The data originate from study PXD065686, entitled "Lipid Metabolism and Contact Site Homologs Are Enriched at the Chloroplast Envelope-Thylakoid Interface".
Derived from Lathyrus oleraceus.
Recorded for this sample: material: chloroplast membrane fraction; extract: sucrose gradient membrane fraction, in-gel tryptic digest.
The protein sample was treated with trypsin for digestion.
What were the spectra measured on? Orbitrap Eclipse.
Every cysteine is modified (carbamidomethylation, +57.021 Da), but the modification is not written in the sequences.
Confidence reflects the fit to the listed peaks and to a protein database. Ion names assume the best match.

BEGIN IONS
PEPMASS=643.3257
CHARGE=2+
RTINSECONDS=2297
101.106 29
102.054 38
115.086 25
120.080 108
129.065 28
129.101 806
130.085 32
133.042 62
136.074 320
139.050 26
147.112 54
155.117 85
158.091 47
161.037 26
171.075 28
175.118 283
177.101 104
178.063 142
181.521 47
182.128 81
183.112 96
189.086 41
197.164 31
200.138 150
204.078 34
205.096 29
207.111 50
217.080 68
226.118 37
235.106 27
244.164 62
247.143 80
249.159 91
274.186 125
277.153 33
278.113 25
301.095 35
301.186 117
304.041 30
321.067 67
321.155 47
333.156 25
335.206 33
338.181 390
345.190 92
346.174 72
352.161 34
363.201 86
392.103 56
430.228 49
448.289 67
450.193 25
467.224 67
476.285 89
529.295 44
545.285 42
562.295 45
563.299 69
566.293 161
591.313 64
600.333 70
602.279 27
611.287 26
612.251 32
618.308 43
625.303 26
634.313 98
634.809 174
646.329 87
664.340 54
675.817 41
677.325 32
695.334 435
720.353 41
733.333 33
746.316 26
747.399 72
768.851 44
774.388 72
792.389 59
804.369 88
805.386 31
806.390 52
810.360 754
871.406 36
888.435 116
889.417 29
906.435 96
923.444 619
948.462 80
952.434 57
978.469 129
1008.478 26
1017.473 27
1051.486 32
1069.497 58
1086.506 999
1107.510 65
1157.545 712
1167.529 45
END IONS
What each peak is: 175.118 -> y1 +R, 338.181 -> y2 +Y, 467.224 -> y3 +E, 566.293 -> y4 +V, 695.334 -> y5 +E, 810.360 -> y6 +D, 923.444 -> y7 +L, 1086.506 -> y8 +Y, 1157.545 -> y9 +A, 200.138 -> b2 +KA, 363.201 -> b3 +Y, 476.285 -> b4 +L, 591.313 -> b5 +D, 720.353 -> b6 +E, 948.462 -> b8 +VE, 158.091 -> y1-NH3, 321.155 -> y2-NH3, 450.193 -> y3-NH3, 677.325 -> y5-H2O, 182.128 -> b2-H2O, 183.112 -> b2-NH3, 345.190 -> b3-H2O, 346.174 -> b3-NH3, 101.106 -> a1, 335.206 -> a3, 448.289 -> a4, 634.313 -> p-H2O²⁺, 634.809 -> p-NH3²⁺, 207.111 -> internal AY-CO, 235.106 -> internal AY, 249.159 -> internal YL-CO, 277.153 -> internal YL, 102.054 -> E immonium, 136.074 -> Y immonium
Match: KAYLDEVEYR
Estimated probability: 0.99
Modifications: none | Chemical formula: C58H88N14O19 | Precursor mass error: +1.4 ppm | Explained intensity: 60% | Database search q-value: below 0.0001 | Measured neutral mass: 1284.637 Da